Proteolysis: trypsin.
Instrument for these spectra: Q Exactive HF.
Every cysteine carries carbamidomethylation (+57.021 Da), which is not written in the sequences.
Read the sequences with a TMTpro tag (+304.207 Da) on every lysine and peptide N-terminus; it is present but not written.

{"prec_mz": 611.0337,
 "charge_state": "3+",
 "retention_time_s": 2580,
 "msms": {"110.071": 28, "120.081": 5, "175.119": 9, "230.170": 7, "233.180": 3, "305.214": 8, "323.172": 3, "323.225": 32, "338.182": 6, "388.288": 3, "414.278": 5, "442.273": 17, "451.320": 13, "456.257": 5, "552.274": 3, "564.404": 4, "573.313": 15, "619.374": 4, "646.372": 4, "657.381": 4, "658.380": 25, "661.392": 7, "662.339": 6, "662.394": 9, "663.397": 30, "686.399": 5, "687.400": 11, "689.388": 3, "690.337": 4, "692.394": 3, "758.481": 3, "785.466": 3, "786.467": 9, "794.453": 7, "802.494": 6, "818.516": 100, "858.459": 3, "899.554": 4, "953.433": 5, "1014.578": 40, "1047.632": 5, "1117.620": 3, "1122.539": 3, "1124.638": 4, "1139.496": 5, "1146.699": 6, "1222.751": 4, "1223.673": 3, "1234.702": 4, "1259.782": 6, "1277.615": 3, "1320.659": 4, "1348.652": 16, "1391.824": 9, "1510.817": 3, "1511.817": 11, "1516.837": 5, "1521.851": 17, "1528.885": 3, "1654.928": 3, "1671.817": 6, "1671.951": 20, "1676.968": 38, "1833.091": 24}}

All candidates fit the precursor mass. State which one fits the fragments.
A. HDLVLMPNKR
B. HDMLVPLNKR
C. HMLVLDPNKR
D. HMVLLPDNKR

C fits best. How many b and y ions does each candidate match? 3 for A, 2 for B, 6 for C and 4 for D.

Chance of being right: 0.99
Fragment annotation: immonium H = 110.071; y1 = 175.119; cleaved tag = 305.214; a1 = 414.278; b1 = 442.273; b2 = 573.313; b3 = 686.399; b4 = 785.466; y4 = 818.516